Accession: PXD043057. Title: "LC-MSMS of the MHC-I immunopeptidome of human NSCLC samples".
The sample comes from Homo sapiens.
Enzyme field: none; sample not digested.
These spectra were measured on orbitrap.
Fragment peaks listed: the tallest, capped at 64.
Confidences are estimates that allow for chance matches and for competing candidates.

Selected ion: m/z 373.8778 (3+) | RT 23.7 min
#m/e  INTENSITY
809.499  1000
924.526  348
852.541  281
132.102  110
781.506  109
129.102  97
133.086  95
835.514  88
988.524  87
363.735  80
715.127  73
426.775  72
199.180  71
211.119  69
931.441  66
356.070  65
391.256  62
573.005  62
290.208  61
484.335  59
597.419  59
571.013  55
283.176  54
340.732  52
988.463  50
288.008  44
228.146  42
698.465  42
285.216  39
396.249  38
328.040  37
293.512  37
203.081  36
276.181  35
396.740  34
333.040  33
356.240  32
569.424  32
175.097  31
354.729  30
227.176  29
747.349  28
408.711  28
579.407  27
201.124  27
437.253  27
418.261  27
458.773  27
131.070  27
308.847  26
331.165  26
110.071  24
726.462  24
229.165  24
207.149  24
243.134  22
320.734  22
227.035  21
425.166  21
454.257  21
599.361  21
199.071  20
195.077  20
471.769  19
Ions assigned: 132.10 (y1+ +L), 228.15 (b2+ +AR), 356.24 (b3+ +K), 484.34 (b4+ +K), 597.42 (b5+ +L), 726.46 (b6+ +E), 363.74 (b6++), 437.25 (b7++ +M[Oxidation]), 988.52 (b8+ +D), 211.12 (b2-NH3+), 579.41 (b5-H2O+), 290.21 (b5-H2O++), 354.73 (b6-H2O++), 809.50 (b7-CH4SO+), 924.53 (b8-CH4SO+), 569.42 (a5+), 698.47 (a6+)
Peptide: ARKKLEM[Oxidation]DL (confident, 99%)
Modified residues: oxidation on M7
Chemical formula: C47H86N14O15S
Matched intensity: 49%
Bonds covered: 7 of 8
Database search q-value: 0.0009
Protein: Myosin-9 (MYH9, P35579)
Position in protein: 1611-1619
Protein's organism: Homo sapiens